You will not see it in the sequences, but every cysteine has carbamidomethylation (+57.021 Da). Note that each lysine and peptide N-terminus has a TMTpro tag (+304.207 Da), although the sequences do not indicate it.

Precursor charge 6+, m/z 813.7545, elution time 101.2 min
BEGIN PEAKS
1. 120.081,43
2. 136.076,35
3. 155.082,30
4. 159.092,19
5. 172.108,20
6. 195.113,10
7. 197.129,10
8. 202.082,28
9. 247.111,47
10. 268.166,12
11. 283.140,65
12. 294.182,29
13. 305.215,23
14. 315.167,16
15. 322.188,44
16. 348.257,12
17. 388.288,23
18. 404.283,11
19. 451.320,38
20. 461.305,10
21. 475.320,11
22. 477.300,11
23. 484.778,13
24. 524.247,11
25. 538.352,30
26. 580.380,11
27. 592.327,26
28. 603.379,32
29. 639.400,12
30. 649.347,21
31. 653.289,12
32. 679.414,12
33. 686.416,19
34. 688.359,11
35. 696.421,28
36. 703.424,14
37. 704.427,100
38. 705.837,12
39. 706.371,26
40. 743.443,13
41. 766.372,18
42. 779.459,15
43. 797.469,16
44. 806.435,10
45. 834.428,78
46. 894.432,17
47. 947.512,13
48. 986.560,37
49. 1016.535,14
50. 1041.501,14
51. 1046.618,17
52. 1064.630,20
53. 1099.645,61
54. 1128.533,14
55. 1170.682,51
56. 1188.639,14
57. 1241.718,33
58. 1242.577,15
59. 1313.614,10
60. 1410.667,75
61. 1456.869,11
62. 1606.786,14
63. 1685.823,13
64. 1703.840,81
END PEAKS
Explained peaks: y1 +K at 451.320 | y2 +S at 538.352 | y3 +T at 639.400 | y4 +G at 696.421 | y5 +T at 797.469 | y8 +PGL at 1064.630 | b2 +TA at 477.300 | b3 +D at 592.327 | b4 +G at 649.347 | b5 +G at 706.371 | b6 +Q at 834.428 | b7 +I at 947.512 | y5-H2O at 779.459 | y8-H2O at 1046.618 | b5-H2O at 688.359 | b8-H2O at 1016.535 | a6 at 806.435 | internal-LPG at 268.166 | immonium F at 120.081 | immonium Y at 136.076 | immonium W at 159.092 | intact tag at 305.215
First choice: TADGGQISLDWFDNNNSACYVDASTRPTILLLPGLTGTSK (confidence 0.90)
Modifications: only the fixed ones
Molecular formula: C201[13C]14H340N52[15N]4O70S
Monoisotopic mass: 4876.4839 Da
Cleavages seen: 12 of 39
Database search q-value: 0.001
Species: Rattus norvegicus
Neutral mass: 4876.483 Da
Stretches of unproven order: T1-A2, S8-L32, P33-L35

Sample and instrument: The specimen is from Rattus norvegicus. Sample details: material: hippocampus; time: young adult (8 weeks old at start); tmt mix: ethanol gavage and water gavage rats; fraction: 10. Enzyme: trypsin. Acquisition was done on Q Exactive HF.